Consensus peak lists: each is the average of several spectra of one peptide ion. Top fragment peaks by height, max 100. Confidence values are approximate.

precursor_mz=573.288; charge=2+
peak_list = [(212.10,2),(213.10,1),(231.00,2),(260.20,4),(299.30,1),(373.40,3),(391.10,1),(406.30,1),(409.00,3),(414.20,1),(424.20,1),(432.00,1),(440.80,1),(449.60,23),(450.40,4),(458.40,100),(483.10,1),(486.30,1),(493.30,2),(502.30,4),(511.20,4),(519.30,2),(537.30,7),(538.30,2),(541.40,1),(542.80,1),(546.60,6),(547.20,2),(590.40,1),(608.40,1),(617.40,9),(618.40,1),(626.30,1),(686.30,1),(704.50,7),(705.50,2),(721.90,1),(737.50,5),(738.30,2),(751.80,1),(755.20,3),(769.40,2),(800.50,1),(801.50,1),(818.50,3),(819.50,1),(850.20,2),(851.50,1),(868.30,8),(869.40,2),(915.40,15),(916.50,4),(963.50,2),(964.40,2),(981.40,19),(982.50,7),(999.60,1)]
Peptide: ETPNSDELLK (99%)
Modifications: none
Elemental formula: C48H80N12O20
Monoisotopic mass: 1144.5612 Da
Share of listed intensity explained: 73%
Cleavages seen: 7 of 9
Organism: Schizosaccharomyces pombe
Order taken from the database: E1-T2, L9-K10
Ion assignments: 260.20 [y2] | 373.40 [y3] | 449.60 [y8-18(2+)] | 458.40 [y8(2+)] | 502.30 [y4] | 511.20 [b5-18] | 617.40 [y5] | 618.40 [y5 isotope] | 704.50 [y6] | 705.50 [y6 isotope] | 755.20 [b7-18] | 818.50 [y7] | 819.50 [y7 isotope] | 868.30 [b8-18] | 915.40 [y8] | 916.50 [y8 isotope] | 981.40 [b9-18]

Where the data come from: The specimen is from Schizosaccharomyces pombe. The method of fragmentation was CID. Fragment masses are of low resolution, good to about 0.5 m/z.